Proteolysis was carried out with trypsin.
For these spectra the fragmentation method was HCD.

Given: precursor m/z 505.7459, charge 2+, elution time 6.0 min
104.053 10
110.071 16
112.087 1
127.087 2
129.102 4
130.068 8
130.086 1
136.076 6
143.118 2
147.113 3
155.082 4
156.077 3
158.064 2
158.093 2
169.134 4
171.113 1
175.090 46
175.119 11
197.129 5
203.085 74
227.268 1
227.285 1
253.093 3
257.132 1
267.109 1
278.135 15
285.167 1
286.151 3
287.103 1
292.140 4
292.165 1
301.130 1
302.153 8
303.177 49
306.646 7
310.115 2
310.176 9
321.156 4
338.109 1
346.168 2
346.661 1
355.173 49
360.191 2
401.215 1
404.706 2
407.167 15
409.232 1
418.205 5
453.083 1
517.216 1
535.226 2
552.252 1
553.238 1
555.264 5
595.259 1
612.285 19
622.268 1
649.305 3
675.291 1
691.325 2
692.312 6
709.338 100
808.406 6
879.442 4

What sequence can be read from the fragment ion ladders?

A precursor at m/z 505.7459 with charge 2+ means a neutral mass of 1009.477 Da.

y series, read from the C-terminus, beginning at water plus a proton (19.018):
y1 175.119: +156.101 = R
y2 303.177: +128.058 = Q
y3 418.205: +115.028 = D
y4 555.264: +137.059 = H
y5 612.285: +57.021 = G
y6 709.338: +97.053 = P
y7 808.406: +99.068 = V
y8 879.442: +71.036 = A
Going from the last y ion to the whole peptide (MH+): 131.04 = M

b ladder, starting at 1.007 for a proton, read from the N-terminus:
b2 203.085: +202.078 = possibly A + M, or C + V, or D + S, or T + T
b3 302.153: +99.068 = V

Sequence matched: MAVPGHDQR (theoretical mass 1009.476 Da).

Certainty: 99%
Assignments:
M immonium: 104.053
H immonium: 110.071
R-NH3 immonium: 112.087
internal PG-CO: 127.087
internal AV-CO: 143.118
internal PG: 155.082
y1-NH3: 158.093
internal VP-CO: 169.134
internal AV: 171.113
a2: 175.090
y1: 175.119
internal VP: 197.129
b2: 203.085
internal HD: 253.093
y4^2: 278.135
y2-H2O: 285.167
y2-NH3: 286.151
internal PGH: 292.140
b3: 302.153
y2: 303.177
y5^2: 306.646
internal GHD: 310.115
y6-H2O^2: 346.168
y6-NH3^2: 346.661
y6^2: 355.173
y7^2: 404.706
internal PGHD: 407.167
y3: 418.205
internal PGHDQ: 535.226
y4: 555.264
y5-NH3: 595.259
y5: 612.285
y6-H2O: 691.325
y6-NH3: 692.312
y6: 709.338
y7: 808.406
y8: 879.442